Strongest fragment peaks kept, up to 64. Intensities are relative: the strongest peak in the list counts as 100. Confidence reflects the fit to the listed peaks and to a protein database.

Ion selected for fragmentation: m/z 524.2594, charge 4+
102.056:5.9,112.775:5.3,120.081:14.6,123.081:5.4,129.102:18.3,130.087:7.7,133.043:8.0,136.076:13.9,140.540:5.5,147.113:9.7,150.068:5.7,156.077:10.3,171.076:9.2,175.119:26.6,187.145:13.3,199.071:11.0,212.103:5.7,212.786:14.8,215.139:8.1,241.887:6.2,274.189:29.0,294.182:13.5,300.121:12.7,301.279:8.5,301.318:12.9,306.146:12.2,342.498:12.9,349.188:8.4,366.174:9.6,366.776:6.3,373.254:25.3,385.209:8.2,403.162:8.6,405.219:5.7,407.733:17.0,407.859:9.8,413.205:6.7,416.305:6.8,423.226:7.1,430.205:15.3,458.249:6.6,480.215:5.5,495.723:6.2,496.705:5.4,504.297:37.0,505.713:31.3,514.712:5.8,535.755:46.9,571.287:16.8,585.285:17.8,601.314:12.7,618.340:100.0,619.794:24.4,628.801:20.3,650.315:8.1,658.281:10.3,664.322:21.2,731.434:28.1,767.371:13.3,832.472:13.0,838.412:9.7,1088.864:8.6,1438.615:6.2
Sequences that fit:
- STRDRDQPNVSAAC(cam)LEFK: 99%
PTMs: carbamidomethylation on C14; Calculated monoisotopic mass: 2092.9960 Da; Protein match: Cartilage intermediate layer protein 1 (CILP, O75339); Protein's organism: Homo sapiens; Order taken from the database: S1-D6, P8-N9, A13-L15
Assignments: 102.056: imm E | 120.081: imm F | 129.102: y1-18 | 130.087: y1-17 | 133.043: imm C(cam) | 147.113: y1 | 171.076: b2-18 | 294.182: y2 | 366.174: b6^2 | 403.162: internal C(cam)LE | 423.226: y3 | 430.205: b7^2 | 535.755: b9^2 | 585.285: b10^2 | 619.794: b11-18^2 | 628.801: b11^2 | 664.322: b12^2 | 767.371: y6 | 838.412: y7
Apparently also in the isolation window: ESTLNMVVR [z=2] - 175.119: y1 | 274.189: y2 | 373.254: y3 | 504.297: y4 | 618.340: y5 | 832.472: y7

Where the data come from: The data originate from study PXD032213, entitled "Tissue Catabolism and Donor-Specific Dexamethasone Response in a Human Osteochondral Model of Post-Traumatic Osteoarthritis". The origin of the sample is Homo sapiens. Recorded for this sample: material: articular cartilage; clinical group: normal (Collins grade 0-1); treatment: no treatment; time: 21 days culture; medium: low-glucose phenol red-free DMEM. Peptides were produced with trypsin as the protease. Tandem mass spectra were obtained on Q Exactive HF-X by means of HCD fragmentation.